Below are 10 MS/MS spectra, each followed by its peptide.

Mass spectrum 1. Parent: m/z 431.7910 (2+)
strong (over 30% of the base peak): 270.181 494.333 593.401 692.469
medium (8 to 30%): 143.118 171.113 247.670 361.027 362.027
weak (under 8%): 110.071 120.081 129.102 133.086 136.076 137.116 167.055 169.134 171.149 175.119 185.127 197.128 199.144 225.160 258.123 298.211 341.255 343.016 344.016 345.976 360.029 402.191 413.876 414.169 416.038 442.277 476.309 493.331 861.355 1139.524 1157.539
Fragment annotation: 143.118 -> a2; 169.134 -> VP-CO internal; 171.113 -> b2; 171.149 -> VV-CO internal; 185.127 -> y1; 197.128 -> VP internal; 199.144 -> VV internal; 247.670 -> y4²⁺; 270.181 -> b3; 298.211 -> y2; 494.333 -> y4; 593.401 -> y5; 692.469 -> y6
Best hit: GLVVPVIR[Label:13C(6)15N(4)] - 99%
Modified residues: a heavy SILAC label on R8
Formula: C34[13C]6H73N7[15N]4O9
Calculated mass: 861.5675 Da
Precursor mass error: -0.1 ppm
Matched intensity: 70%
Cleavages seen: 5 of 7
From protein: Dihydrolipoyllysine-residue succinyltransferase component of 2-oxoglutarate dehydrogenase complex, mitochondrial (DLST, P36957)
Location: 326-333
Protein's organism: Homo sapiens
Residues the ladder does not order: G1-L2, P5-V6

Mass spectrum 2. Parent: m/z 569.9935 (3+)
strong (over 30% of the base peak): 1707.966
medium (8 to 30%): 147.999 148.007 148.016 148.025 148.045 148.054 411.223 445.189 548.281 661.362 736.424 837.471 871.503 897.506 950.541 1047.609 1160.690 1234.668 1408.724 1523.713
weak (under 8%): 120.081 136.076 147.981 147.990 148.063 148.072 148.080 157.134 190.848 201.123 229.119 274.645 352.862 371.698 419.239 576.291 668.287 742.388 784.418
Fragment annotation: 274.645 -> y4²⁺; 411.223 -> y3; 419.239 -> b7²⁺; 548.281 -> y4; 661.362 -> y5; 736.424 -> b6; 837.471 -> b7; 871.503 -> y7; 1047.609 -> b9; 1160.690 -> b10; 1707.966 -> parent
Best hit: LR[Label:13C(6)15N(4)]EVVETPLLHPER[Label:13C(6)15N(4)] - 90%
Modified residues: a heavy SILAC label on R2 and a heavy SILAC label on R14
Formula: C63[13C]12H126N14[15N]8O22
Calculated mass: 1706.9582 Da
Precursor mass error: +0.3 ppm
Matched intensity: 47%
Cleavages seen: 5 of 13
From protein: 26S proteasome regulatory subunit 7 (PSMC2, P35998)
Location: 187-200
Protein's organism: Homo sapiens
Residues the ladder does not order: L1-E6, P8-L9, P12-R14

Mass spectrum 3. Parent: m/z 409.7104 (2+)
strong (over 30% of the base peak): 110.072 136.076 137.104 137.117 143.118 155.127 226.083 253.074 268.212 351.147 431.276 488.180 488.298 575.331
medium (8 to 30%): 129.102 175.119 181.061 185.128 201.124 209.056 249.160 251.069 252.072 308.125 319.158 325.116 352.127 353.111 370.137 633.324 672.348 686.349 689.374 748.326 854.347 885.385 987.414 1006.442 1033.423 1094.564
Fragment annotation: 136.076 -> Imm-Y; 137.117 -> y1-H2O; 155.127 -> y1; 226.083 -> b2-H2O; 268.212 -> y2; 308.125 -> SGY internal; 370.137 -> b4-H2O; 431.276 -> y3; 488.298 -> y4; 575.331 -> y5; 672.348 -> y6-NH3; 689.374 -> y6
Best hit: ENSGYLK[Label:13C(6)15N(2)] - 99%
Modified residues: a heavy SILAC label on K7
Formula: C29[13C]6H55N7[15N]2O13
Calculated mass: 817.4061 Da
Precursor mass error: +0.1 ppm
Matched intensity: 47%
Cleavages seen: 6 of 6
From protein: Mitochondrial import receptor subunit TOM70 (TOMM70, O94826)
Location: 294-300
Protein's organism: Homo sapiens
Residues the ladder does not order: none

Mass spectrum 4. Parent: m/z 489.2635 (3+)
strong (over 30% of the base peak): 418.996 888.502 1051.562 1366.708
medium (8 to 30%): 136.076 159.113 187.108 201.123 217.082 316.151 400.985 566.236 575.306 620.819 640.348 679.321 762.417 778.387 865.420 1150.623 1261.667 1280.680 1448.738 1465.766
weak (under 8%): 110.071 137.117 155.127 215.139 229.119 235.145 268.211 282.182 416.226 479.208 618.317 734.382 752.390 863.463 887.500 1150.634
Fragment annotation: 136.076 -> Imm-Y; 137.117 -> y1-H2O; 155.127 -> y1; 159.113 -> a2; 187.108 -> b2; 201.123 -> EV-CO internal; 217.082 -> SE internal; 229.119 -> EV internal; 268.211 -> y2; 316.151 -> b3; 640.348 -> y10²⁺; 734.382 -> PEK[Label:13C(6)15N(2)]EEL internal; 888.502 -> y7; 1051.562 -> y8; 1150.634 -> y9; 1261.667 -> y10-H2O; 1366.708 -> y11
Best hit: VSEVYPEK[Label:13C(6)15N(2)]EELK[Label:13C(6)15N(2)] - 99%
Modified residues: a heavy SILAC label on K8 and a heavy SILAC label on K12
Formula: C53[13C]12H104N10[15N]4O23
Calculated mass: 1464.7683 Da
Precursor mass error: +0.3 ppm
Matched intensity: 60%
Cleavages seen: 7 of 11
From protein: Solute carrier family 2, facilitated glucose transporter member 5 (SLC2A5, P22732)
Location: 481-492
Protein's organism: Homo sapiens
Residues the ladder does not order: P6-E10

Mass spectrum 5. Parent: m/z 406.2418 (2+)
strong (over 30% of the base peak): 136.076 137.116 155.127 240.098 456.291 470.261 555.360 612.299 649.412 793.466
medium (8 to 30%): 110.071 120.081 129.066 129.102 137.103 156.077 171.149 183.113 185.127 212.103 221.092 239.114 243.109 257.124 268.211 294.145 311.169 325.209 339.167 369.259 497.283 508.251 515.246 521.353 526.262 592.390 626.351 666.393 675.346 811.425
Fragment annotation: 137.116 -> y1-H2O; 155.127 -> y1; 239.114 -> b2-H2O; 240.098 -> b2-NH3; 257.124 -> b2; 268.211 -> y2; 339.167 -> b3-NH3; 369.259 -> y3; 456.291 -> y4; 526.262 -> b5-H2O; 555.360 -> y5; 666.393 -> y6-NH3
Best hit: QQVSTLK[Label:13C(6)15N(2)] - 99%
Modified residues: a heavy SILAC label on K7
Formula: C28[13C]6H62N8[15N]2O12
Calculated mass: 810.4691 Da
Precursor mass error: -0.0 ppm
Matched intensity: 36%
Cleavages seen: 5 of 6
From protein: General vesicular transport factor p115 (USO1, O60763)
Location: 671-677
Protein's organism: Homo sapiens
Residues the ladder does not order: none

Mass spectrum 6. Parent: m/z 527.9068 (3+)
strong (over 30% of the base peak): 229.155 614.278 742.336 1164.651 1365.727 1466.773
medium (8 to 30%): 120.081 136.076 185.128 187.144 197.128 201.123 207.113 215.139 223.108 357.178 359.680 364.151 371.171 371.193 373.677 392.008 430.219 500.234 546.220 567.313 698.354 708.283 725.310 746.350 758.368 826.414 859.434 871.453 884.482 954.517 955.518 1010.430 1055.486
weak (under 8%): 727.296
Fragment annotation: 120.081 -> Imm-F; 136.076 -> Imm-Y; 185.128 -> y1; 364.151 -> SFE internal; 371.193 -> y3; 500.234 -> y4; 546.220 -> b5-H2O; 614.278 -> y5; 725.310 -> y6-NH3; 727.296 -> b6; 742.336 -> y6
Best hit: EASFEYLQNEGER[Label:13C(6)15N(4)] - 99%
Modified residues: a heavy SILAC label on R13
Formula: C61[13C]6H98N14[15N]4O26
Calculated mass: 1580.6982 Da
Precursor mass error: +0.2 ppm
Matched intensity: 27%
Cleavages seen: 6 of 12
Residues the ladder does not order: E1-Y6, G11-E12

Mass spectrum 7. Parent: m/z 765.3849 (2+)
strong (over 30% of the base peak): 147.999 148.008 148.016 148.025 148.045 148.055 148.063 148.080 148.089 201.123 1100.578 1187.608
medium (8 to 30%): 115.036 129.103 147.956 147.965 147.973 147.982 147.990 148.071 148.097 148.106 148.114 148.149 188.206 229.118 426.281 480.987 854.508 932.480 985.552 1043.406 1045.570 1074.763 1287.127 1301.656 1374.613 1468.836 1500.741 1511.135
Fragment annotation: 201.123 -> a2; 229.118 -> b2; 426.281 -> y4; 854.508 -> y8; 985.552 -> y9; 1100.578 -> y10; 1187.608 -> y11; 1301.656 -> y12
Best hit: DLNSDMDSILASLK[Label:13C(6)15N(2)] - 90%
Modified residues: a heavy SILAC label on K14
Formula: C57[13C]6H108N14[15N]2O25S
Calculated mass: 1528.7534 Da
Precursor mass error: +1.2 ppm
Matched intensity: 20%
Cleavages seen: 6 of 13
From protein: Trifunctional enzyme subunit alpha, mitochondrial (HADHA, P40939)
Location: 647-660
Protein's organism: Homo sapiens
Residues the ladder does not order: D1-L2, D7-L10, A11-K14

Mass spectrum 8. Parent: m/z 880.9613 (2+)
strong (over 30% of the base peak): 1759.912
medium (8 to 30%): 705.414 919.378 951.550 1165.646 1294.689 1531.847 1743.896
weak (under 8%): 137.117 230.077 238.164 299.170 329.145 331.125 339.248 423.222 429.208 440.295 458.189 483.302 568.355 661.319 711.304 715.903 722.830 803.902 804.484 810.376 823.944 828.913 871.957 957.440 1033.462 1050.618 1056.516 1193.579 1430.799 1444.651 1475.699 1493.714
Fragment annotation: 137.117 -> y1-H2O; 230.077 -> b2; 238.164 -> TK[Label:13C(6)15N(2)] internal; 331.125 -> b3; 339.248 -> y3; 440.295 -> y4; 568.355 -> y5; 661.319 -> b11²⁺; 705.414 -> y6; 711.304 -> b6; 715.903 -> y12²⁺; 803.902 -> b14²⁺; 804.484 -> y7; 810.376 -> b7; 823.944 -> y14²⁺; 871.957 -> parent-H2O²⁺; 951.550 -> y8; 957.440 -> b8; 1050.618 -> y9; 1056.516 -> b9; 1165.646 -> y10; 1193.579 -> b10; 1294.689 -> y11; 1430.799 -> y12; 1475.699 -> b13-H2O; 1493.714 -> b13; 1531.847 -> y13
Best hit: NDTK[Label:13C(6)15N(2)]EDVFVHQTAIK[Label:13C(6)15N(2)] - 99%
Modified residues: a heavy SILAC label on K4 and a heavy SILAC label on K15
Formula: C64[13C]12H121N17[15N]4O26
Calculated mass: 1759.9076 Da
Precursor mass error: +0.3 ppm
Matched intensity: 52%
Cleavages seen: 14 of 14
Residues the ladder does not order: none

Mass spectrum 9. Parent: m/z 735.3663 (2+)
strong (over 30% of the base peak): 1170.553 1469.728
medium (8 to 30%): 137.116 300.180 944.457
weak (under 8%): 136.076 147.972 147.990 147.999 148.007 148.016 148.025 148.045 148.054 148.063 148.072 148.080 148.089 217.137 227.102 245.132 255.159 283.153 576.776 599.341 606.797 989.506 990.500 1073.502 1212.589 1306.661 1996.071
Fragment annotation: 136.076 -> Imm-Y; 227.102 -> PE internal; 283.153 -> b2-NH3; 300.180 -> b2; 576.776 -> y10-H2O²⁺; 599.341 -> y5; 944.457 -> y8; 1073.502 -> y9; 1170.553 -> y10; 1306.661 -> y11; 1469.728 -> parent
Best hit: YK[Label:13C(6)15N(2)]PESEELTAER[Label:13C(6)15N(4)] - 90%
Modified residues: a heavy SILAC label on K2 and a heavy SILAC label on R12
Formula: C50[13C]12H98N10[15N]6O24
Calculated mass: 1468.7165 Da
Precursor mass error: +1.1 ppm
Matched intensity: 73%
Cleavages seen: 5 of 11
From protein: Protein disulfide-isomerase (P4HB, P07237)
Location: 327-338
Protein's organism: Homo sapiens
Residues the ladder does not order: S5-E7, L8-R12

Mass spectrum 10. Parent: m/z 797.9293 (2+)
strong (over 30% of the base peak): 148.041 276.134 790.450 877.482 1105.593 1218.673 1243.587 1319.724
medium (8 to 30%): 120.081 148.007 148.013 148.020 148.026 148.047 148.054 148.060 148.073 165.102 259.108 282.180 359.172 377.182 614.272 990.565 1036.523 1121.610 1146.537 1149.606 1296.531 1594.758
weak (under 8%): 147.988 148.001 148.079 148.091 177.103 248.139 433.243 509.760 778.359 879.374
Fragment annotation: 120.081 -> Imm-F; 248.139 -> a2; 259.108 -> b2-NH3; 276.134 -> b2; 359.172 -> b3-H2O; 377.182 -> b3; 433.243 -> y3; 790.450 -> y6; 877.482 -> y7; 990.565 -> y8; 1105.593 -> y9; 1218.673 -> y10; 1319.724 -> y11
Best hit: FQTIDLSPFLFTR[Label:13C(6)15N(4)] - 99%
Modified residues: a heavy SILAC label on R13
Formula: C70[13C]6H113N13[15N]4O20
Calculated mass: 1593.8430 Da
Precursor mass error: +0.6 ppm
Matched intensity: 50%
Cleavages seen: 7 of 12
From protein: FAD-dependent oxidoreductase domain-containing protein 1 (FOXRED1, Q96CU9)
Location: 461-473
Protein's organism: Homo sapiens
Residues the ladder does not order: F1-Q2, P8-L10, F11-R13

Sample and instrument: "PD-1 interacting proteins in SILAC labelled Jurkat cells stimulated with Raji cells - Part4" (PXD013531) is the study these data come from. The sample was obtained from Homo sapiens. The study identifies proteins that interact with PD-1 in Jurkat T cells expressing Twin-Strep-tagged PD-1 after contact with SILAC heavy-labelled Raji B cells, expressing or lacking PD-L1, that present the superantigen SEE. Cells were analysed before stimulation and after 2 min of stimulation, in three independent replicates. Digestion enzyme: trypsin. Instrument = Orbitrap Fusion Lumos. Processing: isotope clusters collapsed and converted to charge 1; other peaks left as measured.